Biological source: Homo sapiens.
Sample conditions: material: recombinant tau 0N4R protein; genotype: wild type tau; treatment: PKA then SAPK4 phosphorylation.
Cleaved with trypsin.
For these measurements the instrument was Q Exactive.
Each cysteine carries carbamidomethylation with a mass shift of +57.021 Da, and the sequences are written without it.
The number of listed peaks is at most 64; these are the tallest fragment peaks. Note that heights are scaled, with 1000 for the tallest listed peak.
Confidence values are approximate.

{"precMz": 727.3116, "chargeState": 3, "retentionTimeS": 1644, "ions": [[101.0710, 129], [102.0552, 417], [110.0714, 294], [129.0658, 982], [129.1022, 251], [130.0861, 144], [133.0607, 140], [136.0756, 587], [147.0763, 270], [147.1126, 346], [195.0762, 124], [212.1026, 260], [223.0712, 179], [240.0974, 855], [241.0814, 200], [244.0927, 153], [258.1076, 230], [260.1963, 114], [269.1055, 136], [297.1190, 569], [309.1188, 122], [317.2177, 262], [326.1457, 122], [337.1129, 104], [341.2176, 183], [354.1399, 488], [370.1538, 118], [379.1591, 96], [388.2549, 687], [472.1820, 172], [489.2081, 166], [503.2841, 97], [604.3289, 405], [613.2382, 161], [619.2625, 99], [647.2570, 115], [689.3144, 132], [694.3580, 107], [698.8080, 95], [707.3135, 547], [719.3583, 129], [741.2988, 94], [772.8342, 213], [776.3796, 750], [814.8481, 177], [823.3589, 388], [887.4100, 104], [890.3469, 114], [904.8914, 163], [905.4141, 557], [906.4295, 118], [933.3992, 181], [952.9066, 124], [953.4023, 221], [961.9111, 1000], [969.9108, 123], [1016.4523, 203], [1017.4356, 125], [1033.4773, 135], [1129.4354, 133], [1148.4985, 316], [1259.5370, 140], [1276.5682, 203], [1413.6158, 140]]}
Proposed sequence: not identified